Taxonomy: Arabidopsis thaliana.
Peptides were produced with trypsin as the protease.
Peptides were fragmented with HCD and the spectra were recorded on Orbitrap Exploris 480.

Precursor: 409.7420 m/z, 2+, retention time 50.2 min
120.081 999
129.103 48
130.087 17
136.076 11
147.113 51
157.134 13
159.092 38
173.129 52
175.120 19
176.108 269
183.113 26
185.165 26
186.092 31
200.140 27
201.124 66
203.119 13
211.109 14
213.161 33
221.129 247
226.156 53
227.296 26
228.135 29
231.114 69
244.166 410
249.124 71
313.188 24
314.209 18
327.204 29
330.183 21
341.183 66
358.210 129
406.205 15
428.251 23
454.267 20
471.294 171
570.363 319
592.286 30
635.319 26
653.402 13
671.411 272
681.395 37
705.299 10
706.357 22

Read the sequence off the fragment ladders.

The precursor at m/z 409.7420 with charge 2+ has a neutral mass of 817.469 Da.

y series (read from the C-terminus; start 19.018, water plus a proton):
y1 147.113: +128.095 = K
y2 244.166: +97.053 = P
y3 358.210: +114.044 = N
y4 471.294: +113.084 = L/I
y5 570.363: +99.069 = V
y6 671.411: +101.048 = T
The whole peptide (MH+) lies 147.07 above the last y ion, matching F

With a calculated mass of 817.470 Da, FTVLNPK is the matched peptide. The ladders do not distinguish L from I.

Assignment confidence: very strong, 99%
Peak annotations: 120.081 -> F immonium; 129.103 -> y1-H2O; 130.087 -> y1-NH3; 147.113 -> y1; 173.129 -> int TV-CO; 183.113 -> int TV-H2O; 185.165 -> int VL-CO; 200.140 -> int LN-CO; 201.124 -> int TV; 213.161 -> int VL; 221.129 -> a2; 226.156 -> y2-H2O; 228.135 -> int LN; 231.114 -> b2-H2O; 244.166 -> y2; 249.124 -> b2; 314.209 -> int TVL; 327.204 -> y6-H2O^2; 330.183 -> b3-H2O; 341.183 -> y3-NH3; 358.210 -> y3; 428.251 -> int TVLN; 454.267 -> y4-NH3; 471.294 -> y4; 570.363 -> y5; 653.402 -> y6-H2O; 671.411 -> y6